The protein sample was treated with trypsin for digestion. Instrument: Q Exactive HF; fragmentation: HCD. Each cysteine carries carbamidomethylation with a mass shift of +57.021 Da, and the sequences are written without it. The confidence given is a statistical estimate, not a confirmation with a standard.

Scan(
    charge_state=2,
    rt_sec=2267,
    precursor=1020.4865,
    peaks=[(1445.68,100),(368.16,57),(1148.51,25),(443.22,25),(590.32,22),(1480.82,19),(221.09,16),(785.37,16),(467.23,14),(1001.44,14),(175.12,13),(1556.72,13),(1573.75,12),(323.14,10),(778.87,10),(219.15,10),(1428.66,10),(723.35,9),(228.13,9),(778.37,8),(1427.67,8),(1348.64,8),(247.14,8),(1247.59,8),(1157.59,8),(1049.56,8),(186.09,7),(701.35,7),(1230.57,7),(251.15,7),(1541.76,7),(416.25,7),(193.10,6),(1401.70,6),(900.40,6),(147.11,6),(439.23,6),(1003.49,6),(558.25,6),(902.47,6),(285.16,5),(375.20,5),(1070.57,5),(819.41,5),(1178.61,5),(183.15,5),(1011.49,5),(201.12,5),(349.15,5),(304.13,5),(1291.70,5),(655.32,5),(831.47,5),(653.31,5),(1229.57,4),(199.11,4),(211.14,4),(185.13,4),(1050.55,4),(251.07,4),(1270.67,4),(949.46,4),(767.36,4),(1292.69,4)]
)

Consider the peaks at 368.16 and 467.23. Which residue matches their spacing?
The residue matching the gap of 99.07 is valine (V), residue mass 99.07.

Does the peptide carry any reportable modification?
Modifications to report: none.

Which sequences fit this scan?
GYFVQPTVFTDVQDHMR - confident

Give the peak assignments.
mz,ion
175.12,y1
193.10,a2
199.11,int PT
201.12,int TV
219.15,int FV-CO
221.09,b2
228.13,int VQ
247.14,int FV
368.16,b3
375.20,int FVQ
439.23,a4
443.22,y3
467.23,b4
723.35,y12++
767.36,y6-H2O
778.37,y13-H2O++
778.87,y13-NH3++
785.37,y6
900.40,y7
1001.44,y8
1148.51,y9
1229.57,y10-H2O
1230.57,y10-NH3
1247.59,y10
1348.64,y11
1427.67,y12-H2O
1428.66,y12-NH3
1445.68,y12
1556.72,y13-NH3
1573.75,y13

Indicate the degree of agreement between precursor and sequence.
Error +0.7 ppm vs. calculated m/z 1020.4858.

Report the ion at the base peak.
The ion y12 accounts for m/z 1445.68: the last 12 residues (PTVFTDVQDHMR), charge 1+.